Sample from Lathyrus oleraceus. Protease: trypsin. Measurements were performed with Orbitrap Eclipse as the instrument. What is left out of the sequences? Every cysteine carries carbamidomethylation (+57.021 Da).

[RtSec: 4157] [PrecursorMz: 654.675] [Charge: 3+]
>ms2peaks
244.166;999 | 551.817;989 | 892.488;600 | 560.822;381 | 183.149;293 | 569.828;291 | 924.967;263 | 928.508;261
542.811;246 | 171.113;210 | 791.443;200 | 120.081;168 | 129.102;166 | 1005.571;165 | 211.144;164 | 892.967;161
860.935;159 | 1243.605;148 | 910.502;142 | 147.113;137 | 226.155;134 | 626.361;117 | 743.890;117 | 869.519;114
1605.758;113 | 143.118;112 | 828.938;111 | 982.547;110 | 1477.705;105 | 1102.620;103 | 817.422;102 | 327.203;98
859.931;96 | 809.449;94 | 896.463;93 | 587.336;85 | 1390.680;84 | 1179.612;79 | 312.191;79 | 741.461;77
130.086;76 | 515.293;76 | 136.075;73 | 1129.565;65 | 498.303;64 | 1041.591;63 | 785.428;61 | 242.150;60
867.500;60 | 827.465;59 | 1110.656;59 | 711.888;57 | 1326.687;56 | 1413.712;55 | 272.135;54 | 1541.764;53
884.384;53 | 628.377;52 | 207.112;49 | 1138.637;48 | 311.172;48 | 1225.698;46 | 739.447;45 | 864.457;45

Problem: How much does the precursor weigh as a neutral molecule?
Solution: The calculation (m/z − 1.00728) × 3 returns 1961.003 Da.

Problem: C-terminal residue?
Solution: Lysine (K)

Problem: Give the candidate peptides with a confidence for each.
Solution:
  LGASFNM(+15.99)DQIQLIRDPK (99%)

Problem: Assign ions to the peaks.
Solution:
| m/z | ion |
|---|---|
| 120.081 | Imm-F |
| 129.102 | y1-H2O |
| 130.086 | y1-NH3 |
| 143.118 | a2 |
| 147.113 | y1 |
| 171.113 | b2 |
| 226.155 | y2-H2O |
| 242.150 | b3 |
| 244.166 | y2 |
| 311.172 | b4-H2O |
| 498.303 | LIRD internal |
| 515.293 | y4 |
| 628.377 | y5 |
| 711.888 | y12-CH4SO^2 |
| 741.461 | y6 |
| 743.890 | y12^2 |
| 785.428 | y13-CH4SO^2 |
| 817.422 | y13^2 |
| 828.938 | y14-CH4SO^2 |
| 859.931 | b15^2 |
| 860.935 | y14^2 |
| 864.457 | y15-CH4SO^2 |
| 869.519 | y7 |
| 892.967 | y16-CH4SO^2 |
| 896.463 | y15^2 |
| 924.967 | y16^2 |
| 1110.656 | y9 |
| 1225.698 | y10 |

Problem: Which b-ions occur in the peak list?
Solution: b2, b3 and b15.